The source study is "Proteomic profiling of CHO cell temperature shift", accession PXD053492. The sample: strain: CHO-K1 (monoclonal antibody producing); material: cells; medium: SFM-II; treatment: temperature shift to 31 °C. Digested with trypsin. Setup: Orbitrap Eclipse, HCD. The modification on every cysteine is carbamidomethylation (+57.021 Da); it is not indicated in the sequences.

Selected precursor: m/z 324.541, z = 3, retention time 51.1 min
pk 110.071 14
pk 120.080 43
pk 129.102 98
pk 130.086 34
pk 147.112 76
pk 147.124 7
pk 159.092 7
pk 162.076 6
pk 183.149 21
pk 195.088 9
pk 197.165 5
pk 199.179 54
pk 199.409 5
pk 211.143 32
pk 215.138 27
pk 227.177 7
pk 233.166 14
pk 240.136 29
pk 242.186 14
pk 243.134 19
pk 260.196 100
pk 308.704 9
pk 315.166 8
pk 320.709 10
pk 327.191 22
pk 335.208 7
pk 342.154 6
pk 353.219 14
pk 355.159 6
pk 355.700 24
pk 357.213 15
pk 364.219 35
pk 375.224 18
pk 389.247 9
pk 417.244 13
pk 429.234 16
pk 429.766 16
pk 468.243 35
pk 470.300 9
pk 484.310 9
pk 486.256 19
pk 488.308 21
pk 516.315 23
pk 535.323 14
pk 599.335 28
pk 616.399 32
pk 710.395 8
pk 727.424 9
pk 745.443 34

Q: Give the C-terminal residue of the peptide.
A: That is lysine (K).

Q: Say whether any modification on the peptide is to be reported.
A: No modifications to list.

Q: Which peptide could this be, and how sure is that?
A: LIEKLDIK
Confidence: 0.99
Also possible: none found

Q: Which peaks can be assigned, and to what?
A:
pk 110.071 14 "unassigned"
pk 120.080 43 "unassigned"
pk 129.102 98 "y(1)-H2O"
pk 130.086 34 "y(1)-NH3"
pk 147.112 76 "y(1)"
pk 147.124 7 "unassigned"
pk 159.092 7 "unassigned"
pk 162.076 6 "unassigned"
pk 183.149 21 "unassigned"
pk 195.088 9 "unassigned"
pk 197.165 5 "unassigned"
pk 199.179 54 "a(2)"
pk 199.409 5 "unassigned"
pk 211.143 32 "unassigned"
pk 215.138 27 "int. IE-CO"
pk 227.177 7 "b(2)"
pk 233.166 14 "unassigned"
pk 240.136 29 "unassigned"
pk 242.186 14 "y(2)-H2O"
pk 243.134 19 "int. IE"
pk 260.196 100 "y(2)"
pk 308.704 9 "y(5)^2"
pk 315.166 8 "unassigned"
pk 320.709 10 "unassigned"
pk 327.191 22 "unassigned"
pk 335.208 7 "unassigned"
pk 342.154 6 "unassigned"
pk 353.219 14 "unassigned"
pk 355.159 6 "unassigned"
pk 355.700 24 "unassigned"
pk 357.213 15 "y(3)-H2O"
pk 364.219 35 "y(6)-H2O^2"
pk 375.224 18 "y(3)"
pk 389.247 9 "unassigned"
pk 417.244 13 "unassigned"
pk 429.234 16 "unassigned"
pk 429.766 16 "y(7)^2"
pk 468.243 35 "unassigned"
pk 470.300 9 "y(4)-H2O"
pk 484.310 9 "b(4)"
pk 486.256 19 "int. EKLD"
pk 488.308 21 "y(4)"
pk 516.315 23 "unassigned"
pk 535.323 14 "unassigned"
pk 599.335 28 "unassigned"
pk 616.399 32 "y(5)"
pk 710.395 8 "unassigned"
pk 727.424 9 "y(6)-H2O"
pk 745.443 34 "y(6)"

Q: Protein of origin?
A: Elongation factor 2 (EEF2, P09445), residues 315 to 322 (shared; other genes: 3).